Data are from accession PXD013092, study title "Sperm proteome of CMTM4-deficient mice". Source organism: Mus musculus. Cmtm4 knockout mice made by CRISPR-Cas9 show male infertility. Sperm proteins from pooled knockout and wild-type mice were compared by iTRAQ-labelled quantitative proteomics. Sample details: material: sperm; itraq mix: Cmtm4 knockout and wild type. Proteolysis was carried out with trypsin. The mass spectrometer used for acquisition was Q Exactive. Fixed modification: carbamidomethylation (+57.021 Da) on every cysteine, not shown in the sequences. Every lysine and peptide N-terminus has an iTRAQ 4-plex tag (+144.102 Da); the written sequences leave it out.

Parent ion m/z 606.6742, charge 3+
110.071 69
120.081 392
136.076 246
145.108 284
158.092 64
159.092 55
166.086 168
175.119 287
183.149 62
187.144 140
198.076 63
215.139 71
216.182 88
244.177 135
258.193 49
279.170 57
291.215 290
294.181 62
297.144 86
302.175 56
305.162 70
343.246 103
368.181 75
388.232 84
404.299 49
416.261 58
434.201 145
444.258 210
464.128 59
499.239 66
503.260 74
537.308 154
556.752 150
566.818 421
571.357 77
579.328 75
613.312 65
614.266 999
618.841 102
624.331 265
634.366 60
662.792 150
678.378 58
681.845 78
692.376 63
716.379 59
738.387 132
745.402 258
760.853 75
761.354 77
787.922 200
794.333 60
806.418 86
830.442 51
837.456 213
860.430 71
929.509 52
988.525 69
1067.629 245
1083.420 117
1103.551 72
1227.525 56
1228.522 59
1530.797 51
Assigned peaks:
175.12,y1+
745.40,y5+
860.43,y6+
566.82,y7++
624.33,y8++
681.85,y9++
738.39,y10++
787.92,y11++
244.18,b1+
343.25,b2+
571.36,b4+
537.31,b7++
618.84,b8++
692.38,b9++
158.09,y1-NH3+
305.16,y2-NH3+
216.18,a1+
503.26,internal DDK
120.08,F immonium
136.08,Y immonium
145.11,whole tag
What it could be:
1. VVLDDKDYFLFR - secure, 99%
Modified residues: only the fixed ones
Formula: C81[13C]6H132N18[15N]2O22
Precursor mass error: +2.2 ppm
Matched intensity: 42%
Backbone bonds with an ion: 10 of 11
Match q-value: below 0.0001
Neutral mass: 1817.001 Da